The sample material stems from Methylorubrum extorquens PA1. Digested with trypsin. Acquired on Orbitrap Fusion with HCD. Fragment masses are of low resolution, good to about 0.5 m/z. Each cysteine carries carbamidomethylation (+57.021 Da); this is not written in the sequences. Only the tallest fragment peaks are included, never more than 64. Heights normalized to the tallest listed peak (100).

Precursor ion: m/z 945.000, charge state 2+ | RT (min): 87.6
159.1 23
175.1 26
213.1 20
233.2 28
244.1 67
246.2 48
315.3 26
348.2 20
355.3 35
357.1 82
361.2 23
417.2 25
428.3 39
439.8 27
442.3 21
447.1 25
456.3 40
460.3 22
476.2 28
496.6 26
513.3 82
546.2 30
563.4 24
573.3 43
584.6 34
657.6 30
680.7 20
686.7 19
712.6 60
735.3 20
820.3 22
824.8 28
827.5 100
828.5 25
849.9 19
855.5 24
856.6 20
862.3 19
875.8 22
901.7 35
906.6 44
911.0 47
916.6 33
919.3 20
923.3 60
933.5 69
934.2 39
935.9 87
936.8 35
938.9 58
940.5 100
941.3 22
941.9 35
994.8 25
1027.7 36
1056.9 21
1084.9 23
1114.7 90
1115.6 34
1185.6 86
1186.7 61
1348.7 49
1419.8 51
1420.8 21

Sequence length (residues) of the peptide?
It has 18 residues.

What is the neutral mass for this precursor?
It is 1887.985 Da, since (m/z − 1.00728) × 2 gives that value.

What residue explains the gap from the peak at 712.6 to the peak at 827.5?
The residue mass of aspartate (D) is 115.0, which matches the gap of 114.9.

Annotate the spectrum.
175.1: y1 | 244.1: b2 | 246.2: y2 | 357.1: b3 | 442.3: a4 | 456.3: y4 | 513.3: y5 | 584.6: y6 or y12-H2O²⁺ | 712.6: y7 | 827.5: y8 | 828.5: y8 iso1 | 862.3: b8 | 935.9: prec-H2O²⁺ | 940.5: y9 | 1027.7: y10 | 1114.7: y11 | 1115.6: y11 iso1 | 1185.6: y12 | 1186.7: y12 iso1 | 1348.7: y13 | 1419.8: y14 | 1420.8: y14 iso1

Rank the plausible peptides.
WGIIAYASSLDQAGPIAR
How sure: 99%

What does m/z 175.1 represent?
m/z 175.1, ion y1, the last residue (R), charge 1+.